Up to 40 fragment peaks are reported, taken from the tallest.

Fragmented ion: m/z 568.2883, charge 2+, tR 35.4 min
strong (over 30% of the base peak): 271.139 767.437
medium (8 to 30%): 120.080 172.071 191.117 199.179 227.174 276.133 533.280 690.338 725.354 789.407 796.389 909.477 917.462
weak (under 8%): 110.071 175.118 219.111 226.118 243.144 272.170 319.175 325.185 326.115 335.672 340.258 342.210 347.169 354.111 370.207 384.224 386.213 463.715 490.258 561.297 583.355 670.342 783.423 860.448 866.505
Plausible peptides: {"AFGAVEAISDR": "99%"}
Modifications: none; Monoisotopic mass: 1134.5669 Da; Error: -4.3 ppm; Explained intensity: 24%; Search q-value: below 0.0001; From protein: Cathepsin B (CTSB, P07858); Protein positions: 110-120; Species: Homo sapiens; Peptide ends: one end was not made by the enzyme
Peak identities:
917.462 y9
690.338 y6
191.117 a2
789.407 y7
120.080 imm. F
276.133 b3
561.297 y5
219.111 b2
175.118 y1
347.169 b4
860.448 y8
490.258 y4
319.175 a4

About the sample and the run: Sampled organism(s): Homo sapiens. Sample details: material: colon biopsy tissue; clinical group: severe ulcerative colitis; treatment: none (no infliximab history). Proteins were subjected to digestion with trypsin. The measurements used Orbitrap Exploris 480 as the mass spectrometer and HCD for fragmentation.